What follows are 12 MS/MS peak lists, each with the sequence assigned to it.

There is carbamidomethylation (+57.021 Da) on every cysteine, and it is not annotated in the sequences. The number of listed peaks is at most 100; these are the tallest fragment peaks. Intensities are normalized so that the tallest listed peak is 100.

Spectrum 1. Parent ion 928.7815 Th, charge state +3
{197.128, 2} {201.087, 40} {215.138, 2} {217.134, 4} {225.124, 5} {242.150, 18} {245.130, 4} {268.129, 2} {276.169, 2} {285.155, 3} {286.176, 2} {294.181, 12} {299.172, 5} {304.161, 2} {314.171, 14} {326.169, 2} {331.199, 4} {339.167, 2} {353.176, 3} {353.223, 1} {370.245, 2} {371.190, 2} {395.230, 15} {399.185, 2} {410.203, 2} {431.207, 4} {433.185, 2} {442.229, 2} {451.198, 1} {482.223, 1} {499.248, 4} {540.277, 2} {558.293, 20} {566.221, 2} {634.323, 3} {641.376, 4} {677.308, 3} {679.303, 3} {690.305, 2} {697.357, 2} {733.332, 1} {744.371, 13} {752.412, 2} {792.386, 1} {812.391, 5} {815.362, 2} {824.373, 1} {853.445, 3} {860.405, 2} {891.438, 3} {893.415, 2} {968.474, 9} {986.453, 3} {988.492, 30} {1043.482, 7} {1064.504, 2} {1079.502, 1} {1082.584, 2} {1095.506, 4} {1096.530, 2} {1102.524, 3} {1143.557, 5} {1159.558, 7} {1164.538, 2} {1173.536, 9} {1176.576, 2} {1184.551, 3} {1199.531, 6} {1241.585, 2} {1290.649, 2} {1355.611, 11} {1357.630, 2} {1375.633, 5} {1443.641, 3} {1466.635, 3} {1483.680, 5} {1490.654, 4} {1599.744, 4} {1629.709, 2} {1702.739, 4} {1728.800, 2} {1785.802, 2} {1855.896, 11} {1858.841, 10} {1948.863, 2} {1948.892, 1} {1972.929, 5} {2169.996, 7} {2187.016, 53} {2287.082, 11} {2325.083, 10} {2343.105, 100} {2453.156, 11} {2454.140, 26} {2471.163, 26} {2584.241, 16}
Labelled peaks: 294.181 (y2) | 395.230 (y3) | 558.293 (y4) | 744.371 (y5) | 891.438 (y6) | 988.492 (y7) | 1102.524 (y8) | 1159.558 (y9) | 1375.633 (y11) | 1490.654 (y12) | 1702.739 (y14) | 1858.841 (y15) | 1043.482 (y17++) | 2187.016 (y18) | 1143.557 (y19++) | 2343.105 (y20) | 2471.163 (y21) | 2584.241 (y22) | 201.087 (b2) | 314.171 (b3) | 442.229 (b4) | 499.248 (b5) | 1082.584 (b10) | 276.169 (y2-H2O) | 540.277 (y4-H2O) | 1357.630 (y11-H2O) | 2169.996 (y18-NH3) | 2325.083 (y20-H2O) | 2453.156 (y21-H2O) | 2454.140 (y21-NH3) | 482.223 (b5-NH3) | 286.176 (a3) | 217.134 (int. PF-CO) | 242.150 (int. LQ) | 245.130 (int. PF) | 285.155 (int. QGV) | 299.172 (int. LQG) | 371.190 (int. ELQ) | 431.207 (int. PFW) | 433.185 (int. WYT-H2O) | 451.198 (int. WYT)
Proposed sequence: AELQGVTNLRPDDSEGNPFWYTFK
Conf.: 99%
PTMs: none

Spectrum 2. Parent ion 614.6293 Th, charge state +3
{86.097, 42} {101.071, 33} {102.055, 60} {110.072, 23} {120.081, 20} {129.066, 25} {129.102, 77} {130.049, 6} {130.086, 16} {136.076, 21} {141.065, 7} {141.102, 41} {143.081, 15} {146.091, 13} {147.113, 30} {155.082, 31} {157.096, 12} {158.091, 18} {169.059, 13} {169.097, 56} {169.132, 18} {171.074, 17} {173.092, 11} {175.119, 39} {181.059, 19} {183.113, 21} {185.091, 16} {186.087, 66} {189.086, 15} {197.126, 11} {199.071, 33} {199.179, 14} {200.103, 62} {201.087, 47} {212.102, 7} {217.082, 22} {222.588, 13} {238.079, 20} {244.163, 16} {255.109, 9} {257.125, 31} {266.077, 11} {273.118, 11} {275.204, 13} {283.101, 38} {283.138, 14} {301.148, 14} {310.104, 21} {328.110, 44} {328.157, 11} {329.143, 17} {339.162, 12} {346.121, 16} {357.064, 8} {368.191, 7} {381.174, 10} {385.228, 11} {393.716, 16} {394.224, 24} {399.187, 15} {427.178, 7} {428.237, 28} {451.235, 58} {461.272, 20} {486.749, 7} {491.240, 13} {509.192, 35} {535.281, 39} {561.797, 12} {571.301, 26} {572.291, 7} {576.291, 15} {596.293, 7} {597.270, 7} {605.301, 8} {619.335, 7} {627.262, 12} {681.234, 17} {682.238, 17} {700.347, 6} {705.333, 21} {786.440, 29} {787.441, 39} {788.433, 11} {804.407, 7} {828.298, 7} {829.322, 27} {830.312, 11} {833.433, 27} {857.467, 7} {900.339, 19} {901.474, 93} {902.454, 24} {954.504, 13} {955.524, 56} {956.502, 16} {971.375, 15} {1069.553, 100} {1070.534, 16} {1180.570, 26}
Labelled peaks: 147.113 (y1) | 275.204 (y2) | 461.272 (y4) | 576.291 (y5) | 705.333 (y6) | 804.407 (y7) | 901.474 (y8) | 451.235 (y8++) | 486.749 (y9++) | 1069.553 (y10) | 535.281 (y10++) | 217.082 (b2) | 346.121 (b3) | 129.102 (y1-H2O) | 130.086 (y1-NH3) | 954.504 (y9-H2O) | 1180.570 (y11-H2O) | 199.071 (b2-H2O) | 328.110 (b3-H2O) | 427.178 (b4-H2O) | 102.055 (a1) | 189.086 (a2) | 200.103 (int. GAA) | 329.143 (int. GAAE) | 627.262 (int. PVEDGE)
Proposed sequence: ESEVGAAEPAPVEDGEKK
Conf.: 99%
PTMs: none

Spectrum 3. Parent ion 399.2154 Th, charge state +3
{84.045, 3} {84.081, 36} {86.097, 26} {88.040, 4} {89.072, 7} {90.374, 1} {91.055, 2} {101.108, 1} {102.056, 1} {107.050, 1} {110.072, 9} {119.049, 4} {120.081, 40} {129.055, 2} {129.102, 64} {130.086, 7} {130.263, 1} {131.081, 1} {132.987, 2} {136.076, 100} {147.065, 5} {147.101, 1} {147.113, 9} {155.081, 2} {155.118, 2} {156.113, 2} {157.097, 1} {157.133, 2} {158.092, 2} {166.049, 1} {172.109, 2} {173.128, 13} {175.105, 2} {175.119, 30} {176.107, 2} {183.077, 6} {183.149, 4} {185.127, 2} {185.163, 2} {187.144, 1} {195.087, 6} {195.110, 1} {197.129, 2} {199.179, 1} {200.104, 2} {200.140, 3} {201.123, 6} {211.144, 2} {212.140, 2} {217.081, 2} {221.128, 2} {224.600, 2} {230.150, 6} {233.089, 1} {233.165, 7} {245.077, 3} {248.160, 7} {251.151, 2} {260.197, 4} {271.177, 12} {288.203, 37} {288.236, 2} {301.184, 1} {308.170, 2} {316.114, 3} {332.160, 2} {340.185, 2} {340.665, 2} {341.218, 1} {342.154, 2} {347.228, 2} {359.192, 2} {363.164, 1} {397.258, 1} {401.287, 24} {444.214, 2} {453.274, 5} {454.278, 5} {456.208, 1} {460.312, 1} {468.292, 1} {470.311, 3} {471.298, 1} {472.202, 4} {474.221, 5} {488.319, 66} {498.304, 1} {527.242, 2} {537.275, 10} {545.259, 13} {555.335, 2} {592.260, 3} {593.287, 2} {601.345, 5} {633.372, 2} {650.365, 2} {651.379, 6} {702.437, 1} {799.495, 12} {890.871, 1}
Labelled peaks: 175.119 (y1) | 288.203 (y2) | 401.287 (y3) | 488.319 (y4) | 651.379 (y5) | 230.150 (b2) | 359.192 (b3) | 474.221 (b4) | 545.259 (b5) | 158.092 (y1-NH3) | 271.177 (y2-NH3) | 470.311 (y4-H2O) | 471.298 (y4-NH3) | 633.372 (y5-H2O) | 212.140 (b2-H2O) | 456.208 (b4-H2O) | 527.242 (b5-H2O) | 173.128 (int. SI-CO) | 201.123 (int. SI) | 217.081 (int. ED-CO) | 245.077 (int. ED) | 316.114 (int. EDA) | 84.045 (imm. E-H2O) | 84.081 (imm. K-NH3) | 86.097 (imm. L/I) | 88.040 (imm. D) | 101.108 (imm. K) | 102.056 (imm. E) | 136.076 (imm. Y)
Proposed sequence: TKEDAYSIIR
Conf.: 99%
PTMs: none

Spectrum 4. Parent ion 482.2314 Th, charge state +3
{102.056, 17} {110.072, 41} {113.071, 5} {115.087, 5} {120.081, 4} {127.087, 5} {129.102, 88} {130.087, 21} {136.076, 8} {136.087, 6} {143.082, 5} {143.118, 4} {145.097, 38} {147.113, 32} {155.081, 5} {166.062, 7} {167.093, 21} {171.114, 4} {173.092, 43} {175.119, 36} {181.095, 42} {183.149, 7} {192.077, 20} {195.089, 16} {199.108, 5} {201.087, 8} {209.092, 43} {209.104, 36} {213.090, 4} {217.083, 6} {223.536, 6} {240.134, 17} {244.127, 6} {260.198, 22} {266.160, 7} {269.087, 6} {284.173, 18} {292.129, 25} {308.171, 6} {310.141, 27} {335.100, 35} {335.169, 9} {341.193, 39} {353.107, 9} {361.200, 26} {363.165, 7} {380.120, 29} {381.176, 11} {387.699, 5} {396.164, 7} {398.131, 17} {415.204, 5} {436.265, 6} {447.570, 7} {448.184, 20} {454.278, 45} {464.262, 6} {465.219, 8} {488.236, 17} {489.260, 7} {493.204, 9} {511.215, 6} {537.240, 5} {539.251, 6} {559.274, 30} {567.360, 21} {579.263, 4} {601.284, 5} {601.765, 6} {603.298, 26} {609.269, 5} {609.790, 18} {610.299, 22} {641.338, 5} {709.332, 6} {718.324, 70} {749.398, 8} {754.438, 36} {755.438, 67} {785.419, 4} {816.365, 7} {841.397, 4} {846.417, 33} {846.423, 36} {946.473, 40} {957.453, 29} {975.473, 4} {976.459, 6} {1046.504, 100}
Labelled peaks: 175.119 (y1) | 361.200 (y2) | 489.260 (y3) | 603.298 (y4) | 718.324 (y5) | 846.423 (y6) | 975.473 (y7) | 488.236 (y7++) | 1046.504 (y8) | 559.274 (y9++) | 609.790 (y10++) | 415.204 (y6-NH3++) | 957.453 (y7-H2O) | 601.284 (y10-NH3++) | 209.092 (b2-H2O) | 310.141 (b3-H2O) | 381.176 (b4-H2O) | 102.056 (a1) | 199.108 (a2)
Proposed sequence: EPTAAEKDNQWR
Conf.: 99%
PTMs: none

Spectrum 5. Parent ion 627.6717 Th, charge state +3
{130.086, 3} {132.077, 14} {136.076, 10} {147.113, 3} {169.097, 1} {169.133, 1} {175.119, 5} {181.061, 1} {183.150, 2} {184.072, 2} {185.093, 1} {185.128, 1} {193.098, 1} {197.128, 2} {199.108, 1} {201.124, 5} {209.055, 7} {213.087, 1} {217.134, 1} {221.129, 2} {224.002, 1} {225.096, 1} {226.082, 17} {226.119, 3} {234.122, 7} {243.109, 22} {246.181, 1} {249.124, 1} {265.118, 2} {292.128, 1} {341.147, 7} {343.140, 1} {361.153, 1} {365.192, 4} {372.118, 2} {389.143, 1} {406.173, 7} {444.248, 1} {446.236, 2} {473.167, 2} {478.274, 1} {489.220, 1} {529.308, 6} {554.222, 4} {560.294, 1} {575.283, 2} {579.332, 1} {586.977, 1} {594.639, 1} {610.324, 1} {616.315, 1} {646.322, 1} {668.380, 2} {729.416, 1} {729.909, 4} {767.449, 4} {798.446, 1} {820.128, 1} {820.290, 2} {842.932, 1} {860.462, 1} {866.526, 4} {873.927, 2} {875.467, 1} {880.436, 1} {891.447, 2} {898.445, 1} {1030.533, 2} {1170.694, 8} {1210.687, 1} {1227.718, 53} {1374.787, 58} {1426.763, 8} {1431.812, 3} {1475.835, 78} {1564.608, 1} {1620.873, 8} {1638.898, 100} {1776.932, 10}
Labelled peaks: 175.119 (y1) | 529.308 (y5) | 1170.694 (y11) | 1227.718 (y12) | 1374.787 (y13) | 1475.835 (y14) | 1638.898 (y15) | 243.109 (b2) | 406.173 (b3) | 668.380 (y6-NH3) | 767.449 (y7-NH3) | 866.526 (y8-NH3) | 1210.687 (y12-NH3) | 729.416 (y14-H2O++) | 729.909 (y14-NH3++) | 875.467 (y16-NH3++) | 225.096 (b2-H2O) | 226.082 (b2-NH3) | 389.143 (b3-NH3) | 169.133 (int. PV-CO) | 197.128 (int. PV) | 201.124 (int. SL) | 221.129 (int. TF-CO) | 249.124 (int. TF) | 265.118 (int. YT) | 292.128 (int. QY) | 136.076 (imm. Y)
Proposed sequence: NQYTFGSSLVVRPVTGR
Conf.: 90%
PTMs: none

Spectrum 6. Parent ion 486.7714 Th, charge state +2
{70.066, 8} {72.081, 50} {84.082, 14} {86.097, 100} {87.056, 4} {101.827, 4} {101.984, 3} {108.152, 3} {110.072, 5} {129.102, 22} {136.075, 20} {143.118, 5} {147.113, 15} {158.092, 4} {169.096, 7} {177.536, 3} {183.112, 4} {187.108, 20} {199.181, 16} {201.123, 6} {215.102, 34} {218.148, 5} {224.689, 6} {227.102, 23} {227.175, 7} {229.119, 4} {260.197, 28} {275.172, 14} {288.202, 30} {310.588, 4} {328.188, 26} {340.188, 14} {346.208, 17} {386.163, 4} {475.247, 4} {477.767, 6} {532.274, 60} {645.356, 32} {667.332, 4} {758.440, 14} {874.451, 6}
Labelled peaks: 147.113 (y1) | 218.148 (y2) | 275.172 (y3) | 346.208 (y4) | 475.247 (y5) | 532.274 (y6) | 645.356 (y7) | 758.440 (y8) | 215.102 (b2) | 328.188 (b3) | 129.102 (y1-H2O) | 201.123 (y2-NH3) | 187.108 (a2) | 477.767 (precursor-H2O++) | 199.181 (int. LI-CO) | 227.175 (int. LI) | 229.119 (int. DL) | 72.081 (imm. V) | 84.082 (imm. K-NH3) | 86.097 (imm. L/I)
Proposed sequence: VDLIGEAGAK
Conf.: 99%
PTMs: none

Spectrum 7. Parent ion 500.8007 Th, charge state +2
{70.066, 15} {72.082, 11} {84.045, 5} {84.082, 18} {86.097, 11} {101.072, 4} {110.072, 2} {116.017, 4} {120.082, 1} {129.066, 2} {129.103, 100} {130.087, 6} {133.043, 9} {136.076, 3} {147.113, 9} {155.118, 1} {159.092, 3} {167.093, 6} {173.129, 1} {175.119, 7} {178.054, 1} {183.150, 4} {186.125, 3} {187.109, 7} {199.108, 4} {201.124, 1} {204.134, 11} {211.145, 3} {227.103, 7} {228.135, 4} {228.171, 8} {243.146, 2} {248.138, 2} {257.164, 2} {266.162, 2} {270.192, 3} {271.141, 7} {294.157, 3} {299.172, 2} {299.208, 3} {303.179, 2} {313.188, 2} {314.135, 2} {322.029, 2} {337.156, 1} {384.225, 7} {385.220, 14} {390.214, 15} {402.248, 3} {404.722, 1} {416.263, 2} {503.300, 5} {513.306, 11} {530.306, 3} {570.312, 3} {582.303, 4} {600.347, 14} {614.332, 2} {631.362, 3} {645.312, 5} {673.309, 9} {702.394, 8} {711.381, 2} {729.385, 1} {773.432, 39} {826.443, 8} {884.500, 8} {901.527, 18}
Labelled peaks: 147.113 (y1) | 204.134 (y2) | 390.214 (y3) | 503.300 (y4) | 631.362 (y5) | 702.394 (y6) | 773.432 (y7) | 901.527 (y8) | 228.171 (b2) | 299.208 (b3) | 129.103 (y1-H2O) | 130.087 (y1-NH3) | 186.125 (y2-H2O) | 187.109 (y2-NH3) | 614.332 (y5-NH3) | 884.500 (y8-NH3) | 211.145 (b2-NH3) | 271.141 (int. AAQ) | 313.188 (int. AQL) | 384.225 (int. AAQL) | 72.082 (imm. V) | 84.045 (imm. Q-NH3) | 84.082 (imm. K-NH3) | 86.097 (imm. L/I) | 101.072 (imm. Q) | 159.092 (imm. W)
Proposed sequence: VKAAQLWGK
Conf.: 99%
PTMs: none

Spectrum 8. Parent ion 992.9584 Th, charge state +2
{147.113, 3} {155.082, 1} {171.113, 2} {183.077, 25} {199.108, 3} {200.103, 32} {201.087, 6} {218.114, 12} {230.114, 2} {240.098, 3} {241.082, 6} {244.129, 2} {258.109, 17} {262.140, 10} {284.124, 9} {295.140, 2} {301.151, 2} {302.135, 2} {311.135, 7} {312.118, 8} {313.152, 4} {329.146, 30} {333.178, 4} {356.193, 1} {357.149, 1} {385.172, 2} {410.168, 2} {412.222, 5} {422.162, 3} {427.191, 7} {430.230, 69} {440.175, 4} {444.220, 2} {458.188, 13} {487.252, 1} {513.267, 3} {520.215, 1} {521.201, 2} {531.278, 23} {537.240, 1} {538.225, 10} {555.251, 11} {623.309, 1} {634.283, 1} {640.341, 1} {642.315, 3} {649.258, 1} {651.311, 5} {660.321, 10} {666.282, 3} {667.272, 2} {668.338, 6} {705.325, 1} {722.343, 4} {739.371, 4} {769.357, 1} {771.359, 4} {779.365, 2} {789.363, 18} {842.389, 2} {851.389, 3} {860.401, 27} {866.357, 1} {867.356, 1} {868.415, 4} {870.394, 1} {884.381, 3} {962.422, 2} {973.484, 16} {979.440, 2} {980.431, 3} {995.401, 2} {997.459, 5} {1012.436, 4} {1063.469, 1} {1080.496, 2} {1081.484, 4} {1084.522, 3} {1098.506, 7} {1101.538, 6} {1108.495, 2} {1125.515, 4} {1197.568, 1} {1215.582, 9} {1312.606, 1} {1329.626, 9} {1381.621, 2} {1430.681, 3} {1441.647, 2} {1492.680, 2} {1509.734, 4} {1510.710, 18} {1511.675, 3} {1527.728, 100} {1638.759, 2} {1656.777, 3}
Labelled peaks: 147.113 (y1) | 262.140 (y2) | 333.178 (y3) | 430.230 (y4) | 531.278 (y5) | 660.321 (y6) | 789.363 (y7) | 860.401 (y8) | 973.484 (y9) | 1101.538 (y10) | 1215.582 (y11) | 1329.626 (y12) | 1430.681 (y13) | 1527.728 (y14) | 1656.777 (y15) | 201.087 (b2) | 329.146 (b3) | 458.188 (b4) | 884.381 (b8) | 1012.436 (b9) | 1125.515 (b10) | 244.129 (y2-H2O) | 412.222 (y4-H2O) | 513.267 (y5-H2O) | 642.315 (y6-H2O) | 771.359 (y7-H2O) | 842.389 (y8-H2O) | 1084.522 (y10-NH3) | 1197.568 (y11-H2O) | 1312.606 (y12-NH3) | 1510.710 (y14-NH3) | 1638.759 (y15-H2O) | 183.077 (b2-H2O) | 311.135 (b3-H2O) | 312.118 (b3-NH3) | 440.175 (b4-H2O) | 866.357 (b8-H2O) | 867.356 (b8-NH3) | 995.401 (b9-NH3) | 1108.495 (b10-NH3) | 301.151 (a3) | 171.113 (int. PT-CO) | 199.108 (int. PT) | 200.103 (int. AQ) | 230.114 (int. QE-CO) | 240.098 (int. QE-H2O) | 258.109 (int. QE) | 284.124 (int. PAD) | 295.140 (int. PTN-H2O) | 313.152 (int. PTN) | 356.193 (int. NQL) | 357.149 (int. NNQ) | 385.172 (int. TPAD) | 427.191 (int. PTNN) | 555.251 (int. PTNNQ) | 668.338 (int. PTNNQL)
Proposed sequence: (+42.01)-SAQEPTNNQLAEETPADK
Conf.: 99%
PTMs: acetylation on the N-terminus

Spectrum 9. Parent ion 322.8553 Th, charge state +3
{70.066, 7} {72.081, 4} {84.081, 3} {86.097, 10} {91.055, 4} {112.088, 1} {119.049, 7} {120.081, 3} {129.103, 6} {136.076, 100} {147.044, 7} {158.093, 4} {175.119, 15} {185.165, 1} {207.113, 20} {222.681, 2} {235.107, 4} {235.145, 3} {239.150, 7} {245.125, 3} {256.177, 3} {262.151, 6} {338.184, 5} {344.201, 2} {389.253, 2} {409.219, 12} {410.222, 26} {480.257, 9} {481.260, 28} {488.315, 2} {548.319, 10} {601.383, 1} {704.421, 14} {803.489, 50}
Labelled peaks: 175.119 (y1) | 338.184 (y2) | 548.319 (y4) | 704.421 (y5) | 803.489 (y6) | 158.093 (y1-NH3) | 344.201 (y5-NH3++) | 235.145 (a2) | 256.177 (int. VR) | 70.066 (imm. P) | 72.081 (imm. V) | 86.097 (imm. L/I) | 112.088 (imm. R-NH3) | 136.076 (imm. Y)
Proposed sequence: YVRPLYR
Conf.: 99%
PTMs: none

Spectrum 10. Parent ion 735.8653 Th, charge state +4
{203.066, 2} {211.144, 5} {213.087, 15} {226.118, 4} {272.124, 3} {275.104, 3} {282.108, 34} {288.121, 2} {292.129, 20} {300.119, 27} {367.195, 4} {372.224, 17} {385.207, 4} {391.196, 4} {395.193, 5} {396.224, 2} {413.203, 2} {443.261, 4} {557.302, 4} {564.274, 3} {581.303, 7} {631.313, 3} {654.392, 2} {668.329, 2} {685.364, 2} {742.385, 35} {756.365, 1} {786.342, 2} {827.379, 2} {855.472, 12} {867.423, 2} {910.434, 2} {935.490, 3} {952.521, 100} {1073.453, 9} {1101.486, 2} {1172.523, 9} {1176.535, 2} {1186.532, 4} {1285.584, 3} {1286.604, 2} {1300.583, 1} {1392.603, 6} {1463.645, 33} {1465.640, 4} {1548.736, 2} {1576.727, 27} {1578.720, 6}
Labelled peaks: 372.224 (y3) | 443.261 (y4) | 557.302 (y5) | 685.364 (y6) | 742.385 (y7) | 855.472 (y8) | 952.521 (y9) | 292.129 (b2) | 391.196 (b3) | 1176.535 (b10) | 1392.603 (b12) | 1463.645 (b13) | 1576.727 (b14) | 935.490 (y9-NH3) | 275.104 (b2-NH3) | 1548.736 (a14) | 203.066 (int. DS) | 211.144 (int. IP) | 213.087 (int. PD) | 226.118 (int. PQ) | 282.108 (int. PDS-H2O) | 288.121 (int. SEA) | 300.119 (int. PDS) | 396.224 (int. PIGQ) | 413.203 (int. IPDS) | 581.303 (int. PIGQNA)
Proposed sequence: YQVGFDSHLESEAIPDSLPIGQNAPQK
Conf.: 99%
PTMs: none

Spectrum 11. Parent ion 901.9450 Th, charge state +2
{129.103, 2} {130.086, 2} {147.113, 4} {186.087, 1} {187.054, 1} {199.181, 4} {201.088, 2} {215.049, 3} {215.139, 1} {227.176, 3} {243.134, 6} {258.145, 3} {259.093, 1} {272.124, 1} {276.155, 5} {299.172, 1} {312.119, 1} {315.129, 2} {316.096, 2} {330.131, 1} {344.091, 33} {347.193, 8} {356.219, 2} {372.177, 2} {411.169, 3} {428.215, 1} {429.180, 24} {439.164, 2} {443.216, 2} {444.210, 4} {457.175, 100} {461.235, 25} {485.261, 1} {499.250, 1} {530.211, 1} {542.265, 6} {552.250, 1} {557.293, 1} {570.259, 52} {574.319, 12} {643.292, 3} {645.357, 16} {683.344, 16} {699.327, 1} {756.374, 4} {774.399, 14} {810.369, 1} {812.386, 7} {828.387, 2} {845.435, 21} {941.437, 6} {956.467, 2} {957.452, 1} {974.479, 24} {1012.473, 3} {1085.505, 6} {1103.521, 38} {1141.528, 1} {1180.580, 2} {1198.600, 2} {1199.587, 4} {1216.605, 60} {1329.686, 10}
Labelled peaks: 147.113 (y1) | 276.155 (y2) | 347.193 (y3) | 461.235 (y4) | 574.319 (y5) | 645.357 (y6) | 774.399 (y7) | 845.435 (y8) | 974.479 (y9) | 1103.521 (y10) | 1216.605 (y11) | 1329.686 (y12) | 129.103 (y1-H2O) | 130.086 (y1-NH3) | 258.145 (y2-H2O) | 444.210 (y4-NH3) | 557.293 (y5-NH3) | 956.467 (y9-H2O) | 957.452 (y9-NH3) | 1085.505 (y10-H2O) | 1198.600 (y11-H2O) | 1199.587 (y11-NH3) | 186.087 (int. NA) | 199.181 (int. LI-CO) | 201.088 (int. AE) | 215.139 (int. EL-CO) | 227.176 (int. LI) | 243.134 (int. EL) | 259.093 (int. EE) | 272.124 (int. AEA) | 299.172 (int. ALN) | 312.119 (int. EEA-H2O) | 315.129 (int. NAE) | 330.131 (int. EEA) | 356.219 (int. ELI) | 372.177 (int. LEE) | 428.215 (int. EALN) | 443.216 (int. LEEA) | 485.261 (int. ILEE)
Proposed sequence: CAELILEEAEALNAEK
Conf.: 99%
PTMs: only the fixed ones

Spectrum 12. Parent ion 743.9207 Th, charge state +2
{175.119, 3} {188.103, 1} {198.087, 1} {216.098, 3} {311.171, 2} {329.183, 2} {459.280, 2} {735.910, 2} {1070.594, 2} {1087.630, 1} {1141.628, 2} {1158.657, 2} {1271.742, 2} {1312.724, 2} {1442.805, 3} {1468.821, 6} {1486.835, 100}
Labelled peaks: 175.119 (y1) | 459.280 (y4) | 1087.630 (y10) | 1158.657 (y11) | 1271.742 (y12) | 216.098 (b2) | 329.183 (b3) | 1312.724 (b13) | 1070.594 (y10-NH3) | 1141.628 (y11-NH3) | 198.087 (b2-H2O) | 311.171 (b3-H2O) | 188.103 (a2) | 1486.835 (precursor)
Proposed sequence: NTIATTAILEAGRR
Conf.: 90%
PTMs: none

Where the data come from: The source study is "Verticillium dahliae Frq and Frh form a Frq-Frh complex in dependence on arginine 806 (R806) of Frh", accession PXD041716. Taxon: Verticillium dahliae JR2. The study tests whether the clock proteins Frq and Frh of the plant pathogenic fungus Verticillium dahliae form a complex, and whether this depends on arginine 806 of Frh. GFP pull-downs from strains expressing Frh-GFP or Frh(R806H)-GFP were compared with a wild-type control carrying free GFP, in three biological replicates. Proteins were cut into peptides with trypsin. These spectra were measured on Q Exactive HF. Fragments with a clear isotope pattern were recalculated as singly charged ions.